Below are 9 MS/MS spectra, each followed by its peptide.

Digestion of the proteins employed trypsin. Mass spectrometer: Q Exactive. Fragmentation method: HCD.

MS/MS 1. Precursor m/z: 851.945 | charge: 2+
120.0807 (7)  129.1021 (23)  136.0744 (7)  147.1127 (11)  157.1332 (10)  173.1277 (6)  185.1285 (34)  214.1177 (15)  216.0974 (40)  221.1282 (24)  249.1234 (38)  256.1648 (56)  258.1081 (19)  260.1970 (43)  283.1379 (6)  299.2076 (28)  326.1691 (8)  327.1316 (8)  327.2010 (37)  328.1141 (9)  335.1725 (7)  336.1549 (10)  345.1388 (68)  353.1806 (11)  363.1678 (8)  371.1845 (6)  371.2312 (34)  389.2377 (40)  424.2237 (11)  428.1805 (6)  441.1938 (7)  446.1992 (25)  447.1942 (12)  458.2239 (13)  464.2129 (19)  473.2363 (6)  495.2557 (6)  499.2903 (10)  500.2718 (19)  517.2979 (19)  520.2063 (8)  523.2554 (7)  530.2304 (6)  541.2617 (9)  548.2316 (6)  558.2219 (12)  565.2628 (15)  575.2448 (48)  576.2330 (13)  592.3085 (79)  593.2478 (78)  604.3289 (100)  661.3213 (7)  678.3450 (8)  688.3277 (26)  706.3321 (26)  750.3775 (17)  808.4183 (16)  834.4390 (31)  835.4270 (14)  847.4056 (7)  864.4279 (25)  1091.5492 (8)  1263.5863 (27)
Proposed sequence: IAAALGDNINGTPANYK, probability 99%
Calculated monoisotopic mass: 1701.8686 Da | Backbone bonds with an ion: 11 of 16
Fragment assignments: 129.10 y1-H2O, 136.07 imm. Y, 147.11 y1, 157.13 a2, 185.13 b2, 214.12 internal-AAA, 256.16 b3, 283.14 internal-PAN, 299.21 a4, 327.20 b4, 424.22 y3, 495.26 y4, 592.31 y5, 750.38 y7, 864.43 y8, 1091.55 y10, 1263.59 y12

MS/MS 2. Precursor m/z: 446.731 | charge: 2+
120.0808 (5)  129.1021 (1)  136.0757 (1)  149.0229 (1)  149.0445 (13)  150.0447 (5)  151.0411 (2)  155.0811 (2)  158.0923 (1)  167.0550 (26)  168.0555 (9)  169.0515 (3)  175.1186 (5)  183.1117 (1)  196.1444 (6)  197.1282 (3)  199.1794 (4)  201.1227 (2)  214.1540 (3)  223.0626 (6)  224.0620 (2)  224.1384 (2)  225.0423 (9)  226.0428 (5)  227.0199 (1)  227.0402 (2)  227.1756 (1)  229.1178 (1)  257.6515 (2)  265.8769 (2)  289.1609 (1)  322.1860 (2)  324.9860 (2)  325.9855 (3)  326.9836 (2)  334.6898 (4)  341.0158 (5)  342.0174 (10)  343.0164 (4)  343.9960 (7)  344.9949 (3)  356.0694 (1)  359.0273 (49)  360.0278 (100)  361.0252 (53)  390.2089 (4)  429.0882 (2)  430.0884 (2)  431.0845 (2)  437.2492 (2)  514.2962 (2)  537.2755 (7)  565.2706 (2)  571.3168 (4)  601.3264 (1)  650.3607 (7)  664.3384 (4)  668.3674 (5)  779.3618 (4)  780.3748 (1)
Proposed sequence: LDVNEFR, probability 90%
Calculated monoisotopic mass: 891.4450 Da | Backbone bonds with an ion: 5 of 6
Fragment assignments: 120.08 imm. F, 158.09 y1-NH3, 175.12 y1, 201.12 a2, 229.12 b2, 322.19 y2, 565.27 y4, 664.34 y5, 779.36 y6

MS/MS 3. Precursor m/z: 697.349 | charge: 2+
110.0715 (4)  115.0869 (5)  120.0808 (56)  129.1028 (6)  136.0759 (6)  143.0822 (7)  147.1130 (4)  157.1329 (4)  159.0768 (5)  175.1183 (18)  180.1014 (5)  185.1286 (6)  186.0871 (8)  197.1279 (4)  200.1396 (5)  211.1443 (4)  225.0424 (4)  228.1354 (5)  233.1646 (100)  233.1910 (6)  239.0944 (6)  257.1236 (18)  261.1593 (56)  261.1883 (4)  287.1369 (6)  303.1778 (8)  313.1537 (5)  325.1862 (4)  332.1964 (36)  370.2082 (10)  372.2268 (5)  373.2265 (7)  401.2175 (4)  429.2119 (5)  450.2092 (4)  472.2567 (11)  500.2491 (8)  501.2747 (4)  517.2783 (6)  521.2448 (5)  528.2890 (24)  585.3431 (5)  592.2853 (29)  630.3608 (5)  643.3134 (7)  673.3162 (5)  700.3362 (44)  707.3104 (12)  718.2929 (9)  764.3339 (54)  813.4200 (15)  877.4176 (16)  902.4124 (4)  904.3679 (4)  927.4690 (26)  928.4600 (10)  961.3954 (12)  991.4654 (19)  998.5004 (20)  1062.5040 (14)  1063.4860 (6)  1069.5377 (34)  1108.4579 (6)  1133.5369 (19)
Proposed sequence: FIAANLGDAAM[+15.9949]QR, probability 99%
Calculated monoisotopic mass: 1392.6820 Da | Backbone bonds with an ion: 11 of 12
Fragment assignments: 115.09 internal-AA-CO, 120.08 imm. F, 143.08 internal-AA, 157.13 internal-IA-CO, 175.12 y1, 185.13 internal-IA, 186.09 internal-AN, 200.14 internal-NL-CO, 228.14 internal-NL, 233.16 a2, 257.12 internal-AAN, 261.16 b2, 303.18 y2, 332.20 b3, 370.21 internal-IAAN, 450.21 y3, 500.25 b5-NH3, 517.28 b5, 521.24 y4, 528.29 y5-CH4SO, 592.29 y5, 630.36 b6, 643.31 y6-CH4SO, 700.34 y7-CH4SO, 707.31 y6, 764.33 y7, 813.42 y8-CH4SO, 877.42 y8, 927.47 y9-CH4SO, 991.47 y9, 998.50 y10-CH4SO, 1062.50 y10, 1069.54 y11-CH4SO, 1133.54 y11

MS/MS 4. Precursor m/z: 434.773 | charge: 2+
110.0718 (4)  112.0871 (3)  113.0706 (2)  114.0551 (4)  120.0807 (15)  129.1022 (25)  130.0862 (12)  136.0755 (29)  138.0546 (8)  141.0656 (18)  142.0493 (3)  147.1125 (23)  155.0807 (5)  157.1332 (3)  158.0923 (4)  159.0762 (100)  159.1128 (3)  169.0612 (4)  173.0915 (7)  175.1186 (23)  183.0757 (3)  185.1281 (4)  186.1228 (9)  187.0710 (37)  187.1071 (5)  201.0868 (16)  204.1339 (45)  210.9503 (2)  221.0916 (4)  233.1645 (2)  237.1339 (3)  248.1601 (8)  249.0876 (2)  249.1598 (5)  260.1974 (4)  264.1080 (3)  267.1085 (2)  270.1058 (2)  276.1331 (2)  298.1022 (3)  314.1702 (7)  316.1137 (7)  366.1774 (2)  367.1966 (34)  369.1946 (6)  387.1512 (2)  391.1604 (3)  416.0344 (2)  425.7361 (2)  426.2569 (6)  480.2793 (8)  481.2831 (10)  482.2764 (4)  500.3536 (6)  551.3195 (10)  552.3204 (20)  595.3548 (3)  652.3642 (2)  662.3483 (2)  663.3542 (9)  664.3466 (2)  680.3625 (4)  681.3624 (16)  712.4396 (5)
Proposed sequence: RPDLIVR, probability 90%
Calculated monoisotopic mass: 867.5290 Da | Backbone bonds with an ion: 5 of 6
Fragment assignments: 112.09 imm. R-NH3, 158.09 y1-NH3, 175.12 y1, 237.13 b2-NH3, 369.19 b3, 426.26 p-NH3(2+), 482.28 b4, 500.35 y4, 595.35 b5, 712.44 y6

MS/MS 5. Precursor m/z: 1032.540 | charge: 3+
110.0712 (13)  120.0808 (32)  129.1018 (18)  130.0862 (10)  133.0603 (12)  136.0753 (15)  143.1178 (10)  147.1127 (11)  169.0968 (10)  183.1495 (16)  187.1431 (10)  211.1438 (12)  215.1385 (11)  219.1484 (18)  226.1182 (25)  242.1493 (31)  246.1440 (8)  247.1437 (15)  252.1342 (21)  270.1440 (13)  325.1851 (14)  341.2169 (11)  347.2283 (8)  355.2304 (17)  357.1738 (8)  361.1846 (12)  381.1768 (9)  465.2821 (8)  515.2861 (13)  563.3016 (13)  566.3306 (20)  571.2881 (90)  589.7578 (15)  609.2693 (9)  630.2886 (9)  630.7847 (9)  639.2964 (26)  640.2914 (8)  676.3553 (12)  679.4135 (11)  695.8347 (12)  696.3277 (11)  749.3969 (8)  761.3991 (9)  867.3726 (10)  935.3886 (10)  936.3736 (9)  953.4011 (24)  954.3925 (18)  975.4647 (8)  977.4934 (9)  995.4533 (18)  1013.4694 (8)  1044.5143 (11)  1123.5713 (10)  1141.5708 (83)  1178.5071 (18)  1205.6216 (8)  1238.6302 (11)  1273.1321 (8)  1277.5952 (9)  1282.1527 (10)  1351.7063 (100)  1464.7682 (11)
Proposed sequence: FVNTM[+15.9949]SQEPQVIQLLPLPPADDEELKK, probability 90%
Calculated monoisotopic mass: 3094.5897 Da | Backbone bonds with an ion: 12 of 26
Fragment assignments: 120.08 imm. F, 129.10 y1-H2O, 130.09 y1-NH3, 147.11 y1, 169.10 internal-PA, 183.15 internal-LP-CO, 211.14 internal-LP, 219.15 a2, 226.12 internal-PQ, 242.15 internal-IQ, 247.14 b2, 325.19 internal-PQV, 341.22 internal-QVI, 355.23 internal-IQL, 361.18 b3, 381.18 internal-PPAD, 566.33 internal-PQVIQ, 571.29 y10(2+), 609.27 b5, 676.36 y12(2+), 679.41 internal-PQVIQL, 761.40 y6, 935.39 b8-H2O, 936.37 b8-NH3, 953.40 b8, 1044.51 y9, 1123.57 y10-H2O, 1141.57 y10, 1178.51 b10, 1277.60 b11, 1351.71 y12, 1464.77 y13

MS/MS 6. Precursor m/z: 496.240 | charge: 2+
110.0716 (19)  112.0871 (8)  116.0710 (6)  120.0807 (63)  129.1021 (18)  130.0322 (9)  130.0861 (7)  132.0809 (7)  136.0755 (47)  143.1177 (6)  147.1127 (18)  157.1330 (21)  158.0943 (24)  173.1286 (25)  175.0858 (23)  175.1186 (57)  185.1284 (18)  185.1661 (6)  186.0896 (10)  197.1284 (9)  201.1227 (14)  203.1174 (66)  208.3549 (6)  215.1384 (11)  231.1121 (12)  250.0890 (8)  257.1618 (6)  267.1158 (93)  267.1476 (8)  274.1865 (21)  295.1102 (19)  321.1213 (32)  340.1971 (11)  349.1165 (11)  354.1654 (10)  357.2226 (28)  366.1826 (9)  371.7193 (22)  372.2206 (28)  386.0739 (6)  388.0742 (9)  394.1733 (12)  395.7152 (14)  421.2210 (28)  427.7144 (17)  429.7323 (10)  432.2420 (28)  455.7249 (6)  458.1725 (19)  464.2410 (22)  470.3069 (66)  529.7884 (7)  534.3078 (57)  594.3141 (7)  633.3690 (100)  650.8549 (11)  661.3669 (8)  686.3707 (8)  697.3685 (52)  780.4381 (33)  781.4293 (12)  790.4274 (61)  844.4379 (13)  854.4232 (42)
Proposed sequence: M[+15.9949]FYLM[+15.9949]VR, probability 99%
Calculated monoisotopic mass: 990.4667 Da | Backbone bonds with an ion: 6 of 6
Fragment assignments: 112.09 imm. R-NH3, 120.08 imm. F, 136.08 imm. Y, 158.09 y1-NH3, 175.12 y1, 231.11 b2-CH4SO, 257.16 y2-NH3, 267.12 a2, 274.19 y2, 295.11 b2, 357.22 y3-CH4SO, 394.17 b3-CH4SO, 421.22 y3, 458.17 b3, 464.24 p-CH4SO(2+), 470.31 y4-CH4SO, 534.31 y4, 633.37 y5-CH4SO, 697.37 y5, 780.44 y6-CH4SO, 844.44 y6

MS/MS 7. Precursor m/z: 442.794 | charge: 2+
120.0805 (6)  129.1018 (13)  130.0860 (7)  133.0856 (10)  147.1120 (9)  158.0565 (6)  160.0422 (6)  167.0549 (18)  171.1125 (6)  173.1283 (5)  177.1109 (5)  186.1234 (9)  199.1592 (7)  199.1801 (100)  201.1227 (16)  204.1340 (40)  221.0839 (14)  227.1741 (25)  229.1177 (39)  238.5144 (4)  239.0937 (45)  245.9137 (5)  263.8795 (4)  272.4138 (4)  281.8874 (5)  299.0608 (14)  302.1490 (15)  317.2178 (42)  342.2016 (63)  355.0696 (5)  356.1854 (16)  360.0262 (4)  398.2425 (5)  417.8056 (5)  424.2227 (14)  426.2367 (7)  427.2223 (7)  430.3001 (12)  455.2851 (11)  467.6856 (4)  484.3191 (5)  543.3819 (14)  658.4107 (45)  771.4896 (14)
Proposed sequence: LIDLLLGK, probability 98%
Calculated monoisotopic mass: 883.5743 Da | Backbone bonds with an ion: 7 of 7
Fragment assignments: 129.10 y1-H2O, 130.09 y1-NH3, 147.11 y1, 171.11 internal-LG, 186.12 y2-H2O, 199.18 a2, 201.12 internal-ID-CO, 204.13 y2, 227.17 b2, 229.12 internal-ID, 317.22 y3, 342.20 b3, 430.30 y4, 455.29 b4, 543.38 y5, 658.41 y6, 771.49 y7

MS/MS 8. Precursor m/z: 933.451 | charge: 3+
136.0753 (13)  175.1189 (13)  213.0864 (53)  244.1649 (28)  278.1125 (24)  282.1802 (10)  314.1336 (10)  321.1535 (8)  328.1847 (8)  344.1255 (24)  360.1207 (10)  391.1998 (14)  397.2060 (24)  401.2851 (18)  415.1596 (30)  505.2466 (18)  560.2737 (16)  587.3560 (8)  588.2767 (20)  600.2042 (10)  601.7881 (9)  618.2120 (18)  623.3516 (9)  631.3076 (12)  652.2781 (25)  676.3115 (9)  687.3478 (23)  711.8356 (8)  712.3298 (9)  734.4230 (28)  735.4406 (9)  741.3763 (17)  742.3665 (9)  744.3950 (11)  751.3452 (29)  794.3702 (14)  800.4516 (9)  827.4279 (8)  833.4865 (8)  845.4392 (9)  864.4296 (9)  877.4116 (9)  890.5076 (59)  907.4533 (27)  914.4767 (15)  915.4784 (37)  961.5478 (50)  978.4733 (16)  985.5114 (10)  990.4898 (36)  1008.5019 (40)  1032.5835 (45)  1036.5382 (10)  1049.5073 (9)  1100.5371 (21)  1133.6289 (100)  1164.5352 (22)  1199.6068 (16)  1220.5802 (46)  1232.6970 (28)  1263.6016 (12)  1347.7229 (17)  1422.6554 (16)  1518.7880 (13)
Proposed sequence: YPLADYALTPDMAIVDANLVM[+15.9949]NM[+15.9949]PK, probability 98%
Calculated monoisotopic mass: 2797.3377 Da | Backbone bonds with an ion: 16 of 24
Fragment assignments: 136.08 imm. Y, 244.16 y2, 282.18 internal-PLA, 314.13 internal-TPD, 328.18 internal-IVD, 344.13 internal-PDM, 391.20 y3, 397.21 internal-PLAD, 505.25 y4, 560.27 b5, 588.28 y5-CH4SO, 631.31 internal-PLADYA, 652.28 y5, 687.35 y6-CH4SO, 751.35 y6, 794.37 b7, 864.43 y7, 907.45 b8, 914.48 y8-CH4SO, 978.47 y8, 985.51 y9-CH4SO, 990.49 b9-H2O, 1008.50 b9, 1049.51 y9, 1100.54 y10-CH4SO, 1164.54 y10, 1199.61 y11-CH4SO, 1220.58 b11, 1263.60 y11, 1422.66 b13

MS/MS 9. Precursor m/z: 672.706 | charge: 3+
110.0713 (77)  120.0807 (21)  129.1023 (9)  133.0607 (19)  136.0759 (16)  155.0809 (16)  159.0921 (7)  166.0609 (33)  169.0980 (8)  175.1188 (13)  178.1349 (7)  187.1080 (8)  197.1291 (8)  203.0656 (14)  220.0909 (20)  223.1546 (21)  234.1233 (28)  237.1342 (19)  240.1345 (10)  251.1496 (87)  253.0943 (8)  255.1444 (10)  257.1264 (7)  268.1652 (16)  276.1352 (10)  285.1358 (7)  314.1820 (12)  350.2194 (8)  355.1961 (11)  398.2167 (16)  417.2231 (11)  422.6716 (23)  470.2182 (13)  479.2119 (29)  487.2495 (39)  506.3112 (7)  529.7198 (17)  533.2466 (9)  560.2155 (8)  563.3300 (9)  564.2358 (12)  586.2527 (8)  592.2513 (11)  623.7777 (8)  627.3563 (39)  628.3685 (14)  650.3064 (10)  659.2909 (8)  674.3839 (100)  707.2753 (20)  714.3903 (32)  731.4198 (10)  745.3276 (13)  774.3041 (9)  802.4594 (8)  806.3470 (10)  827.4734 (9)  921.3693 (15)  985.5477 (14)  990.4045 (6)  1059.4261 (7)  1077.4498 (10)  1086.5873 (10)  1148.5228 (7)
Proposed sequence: VHIGVGPAAQTGTLSPLGQGR, probability 99%
Calculated monoisotopic mass: 2015.0912 Da | Backbone bonds with an ion: 13 of 20
Fragment assignments: 110.07 imm. H, 175.12 y1, 237.13 b2, 240.13 internal-PAA, 268.17 internal-PLG, 314.18 y6(2+), 350.22 b3, 355.20 internal-SPLG, 417.22 y4, 506.31 b5, 563.33 b6, 627.36 y6, 714.39 y7, 731.42 b8, 802.46 b9, 827.47 y8, 985.55 y10, 1086.59 y11